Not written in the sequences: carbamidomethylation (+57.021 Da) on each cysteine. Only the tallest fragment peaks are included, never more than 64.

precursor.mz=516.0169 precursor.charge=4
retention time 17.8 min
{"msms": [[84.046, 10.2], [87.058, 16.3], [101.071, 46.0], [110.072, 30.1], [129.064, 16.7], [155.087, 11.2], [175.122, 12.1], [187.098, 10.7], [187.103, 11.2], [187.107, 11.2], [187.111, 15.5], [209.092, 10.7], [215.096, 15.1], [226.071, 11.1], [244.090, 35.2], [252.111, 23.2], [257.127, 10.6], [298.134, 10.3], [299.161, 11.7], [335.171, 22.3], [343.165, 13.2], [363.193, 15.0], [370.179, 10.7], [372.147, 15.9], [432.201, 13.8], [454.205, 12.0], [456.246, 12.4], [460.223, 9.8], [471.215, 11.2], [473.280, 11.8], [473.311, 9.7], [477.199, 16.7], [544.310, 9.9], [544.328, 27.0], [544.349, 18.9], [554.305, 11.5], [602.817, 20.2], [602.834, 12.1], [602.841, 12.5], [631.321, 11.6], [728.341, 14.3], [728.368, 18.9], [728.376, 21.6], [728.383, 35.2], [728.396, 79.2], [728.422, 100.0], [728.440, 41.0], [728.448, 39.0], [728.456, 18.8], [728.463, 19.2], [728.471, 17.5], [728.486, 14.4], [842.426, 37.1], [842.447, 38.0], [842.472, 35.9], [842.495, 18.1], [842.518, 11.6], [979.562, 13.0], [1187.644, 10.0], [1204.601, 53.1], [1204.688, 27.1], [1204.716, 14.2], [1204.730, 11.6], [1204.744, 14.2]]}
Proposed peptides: {"GAQDVAGGSNPGAHNPSANLAR": "99%"}
Modified residues: none
Molecular formula: C83H133N31O31
Calculated mass: 2059.9784 Da
Precursor mass error: +29.1 ppm
Explained intensity: 34%
Bonds covered: 11 of 21
Assignments: 728.396 (y7), 1204.601 (y12), 101.071 (a2), 842.447 (y8), 110.072 (imm. H), 544.328 (y5), 602.817 (y12++), 129.064 (b2), 87.058 (imm. N), 372.147 (b4), 343.165 (QDV internal), 456.246 (y4-NH3), 175.122 (y1), 454.205 (b5-NH3), 473.280 (y4), 554.305 (y11++), 471.215 (b5), 257.127 (b3), 84.046 (imm. Q-NH3)

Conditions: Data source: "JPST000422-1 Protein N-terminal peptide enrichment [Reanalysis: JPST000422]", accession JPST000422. Experimental condition: run type: fraction series; organism: Homo sapiens; strain: HEK293T; material: cells; extract: TrypN digest, SCX salt gradient fractionation; fraction: SCX fraction 28. The digestion used trypsin. Acquired on Orbitrap Fusion Lumos.